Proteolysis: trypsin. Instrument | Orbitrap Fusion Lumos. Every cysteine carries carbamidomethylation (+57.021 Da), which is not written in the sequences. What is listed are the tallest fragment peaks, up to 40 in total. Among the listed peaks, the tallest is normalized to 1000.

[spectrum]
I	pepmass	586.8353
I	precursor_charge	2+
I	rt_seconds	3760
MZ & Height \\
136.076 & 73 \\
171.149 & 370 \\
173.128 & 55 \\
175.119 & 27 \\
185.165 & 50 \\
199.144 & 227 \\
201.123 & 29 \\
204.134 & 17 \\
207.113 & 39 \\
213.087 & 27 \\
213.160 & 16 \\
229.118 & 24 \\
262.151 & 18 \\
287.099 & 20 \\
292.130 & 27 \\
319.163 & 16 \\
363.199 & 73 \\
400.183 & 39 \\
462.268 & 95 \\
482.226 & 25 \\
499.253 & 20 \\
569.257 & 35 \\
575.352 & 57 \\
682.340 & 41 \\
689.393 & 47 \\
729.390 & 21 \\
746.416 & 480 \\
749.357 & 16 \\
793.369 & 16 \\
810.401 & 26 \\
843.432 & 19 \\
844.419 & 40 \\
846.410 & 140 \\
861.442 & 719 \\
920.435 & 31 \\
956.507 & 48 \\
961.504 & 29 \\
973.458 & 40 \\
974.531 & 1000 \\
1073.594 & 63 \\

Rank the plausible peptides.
{"VVIDGNLVTSR": 0.99}

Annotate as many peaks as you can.
mz,ion
171.149,a2
175.119,y1
185.165,int(VI-28)
199.144,b2
213.160,int(VI)
229.118,int(ID)
262.151,y2
287.099,int(DGN)
363.199,y3
400.183,int(IDGN)
462.268,y4
575.352,y5
689.393,y6
729.390,y7-17
746.416,y7
843.432,y8-18
844.419,y8-17
861.442,y8
956.507,y9-18
974.531,y9
1073.594,y10
Likely co-fragmented peptide: SIYQISYDGK, 2+, precursor 587.29. Ions: b2 201.123, y2 204.134, y3 319.163, y4 482.226, y5 569.257, y6 682.340, y7 810.401, y8 973.458